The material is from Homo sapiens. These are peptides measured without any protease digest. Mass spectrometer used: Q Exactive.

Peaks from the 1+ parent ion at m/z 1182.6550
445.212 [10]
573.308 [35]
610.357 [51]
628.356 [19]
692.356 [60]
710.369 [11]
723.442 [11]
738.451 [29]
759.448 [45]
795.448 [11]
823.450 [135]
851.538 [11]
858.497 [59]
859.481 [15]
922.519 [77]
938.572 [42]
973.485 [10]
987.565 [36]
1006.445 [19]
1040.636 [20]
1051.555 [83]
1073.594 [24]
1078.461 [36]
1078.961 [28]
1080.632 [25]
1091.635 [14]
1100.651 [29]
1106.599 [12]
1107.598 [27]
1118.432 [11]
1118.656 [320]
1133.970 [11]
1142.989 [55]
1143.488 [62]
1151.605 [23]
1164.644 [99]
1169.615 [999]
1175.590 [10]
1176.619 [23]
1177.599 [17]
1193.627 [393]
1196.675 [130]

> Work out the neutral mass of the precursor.
1181.648 Da, where the mass equals 1 times (m/z − 1.00728).

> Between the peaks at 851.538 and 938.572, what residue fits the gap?
Observed difference: 87.034. Matching residue: serine (S). Residue mass: 87.032.

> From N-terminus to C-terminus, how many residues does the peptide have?
Residues: 10.

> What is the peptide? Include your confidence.
1) M[Oxidation]PSLKHIVEL (99%)

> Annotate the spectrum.
- b4, 445.212
- b5, 573.308
- y5, 610.357
- b6-H2O, 692.356
- b6, 710.369
- y6, 738.451
- b7-CH4SO, 759.448
- b7, 823.450
- y7, 851.538
- b8, 922.519
- y8, 938.572
- b9-CH4SO, 987.565
- b9, 1051.555
- precursor-CH4SO, 1118.656
- precursor-H2O, 1164.644

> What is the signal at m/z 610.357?
m/z 610.357 represents y5, namely the last 5 residues (HIVEL), charge 1+.

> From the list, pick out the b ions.
b4, b5, b6, b7, b8 and b9.